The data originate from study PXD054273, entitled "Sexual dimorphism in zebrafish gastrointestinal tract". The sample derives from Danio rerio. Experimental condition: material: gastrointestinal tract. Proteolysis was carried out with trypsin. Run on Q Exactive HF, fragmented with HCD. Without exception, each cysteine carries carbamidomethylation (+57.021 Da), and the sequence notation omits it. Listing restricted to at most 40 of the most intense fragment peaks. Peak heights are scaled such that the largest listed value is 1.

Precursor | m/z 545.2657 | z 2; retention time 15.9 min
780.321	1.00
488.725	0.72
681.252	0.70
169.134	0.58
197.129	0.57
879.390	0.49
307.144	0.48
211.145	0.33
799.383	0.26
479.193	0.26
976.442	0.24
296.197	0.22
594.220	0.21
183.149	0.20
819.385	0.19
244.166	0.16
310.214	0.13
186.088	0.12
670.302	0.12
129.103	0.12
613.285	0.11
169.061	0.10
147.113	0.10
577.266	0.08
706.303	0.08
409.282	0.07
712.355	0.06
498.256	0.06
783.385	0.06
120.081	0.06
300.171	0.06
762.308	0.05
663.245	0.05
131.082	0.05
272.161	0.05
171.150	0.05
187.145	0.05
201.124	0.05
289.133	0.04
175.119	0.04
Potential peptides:
1. IPVVSN(deam)GDCK, very high, 99%
Monoisotopic mass: 1088.5172 Da; Mass error: -0.3 ppm; Matched intensity: 80%; Backbone bonds with an ion: 8 of 9; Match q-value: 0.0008; Organism: Danio rerio; Precursor neutral mass: 1088.517 Da; Order not fixed by the main ion series: G7-D8
Identified fragments: {"780.321": "y_7", "488.725": "y_9²⁺", "681.252": "y_6", "169.134": "int. PV-CO", "197.129": "int. PV", "879.390": "y_8", "307.144": "y_2", "211.145": "b_2", "479.193": "y_4", "976.442": "y_9", "296.197": "int. PVV", "594.220": "y_5", "183.149": "a_2", "310.214": "b_3", "129.103": "y_1-H2O", "147.113": "y_1", "409.282": "b_4", "498.256": "int. PVVSN(deam)", "783.385": "b_8", "762.308": "y_7-H2O", "663.245": "y_6-H2O", "289.133": "y_2-H2O"}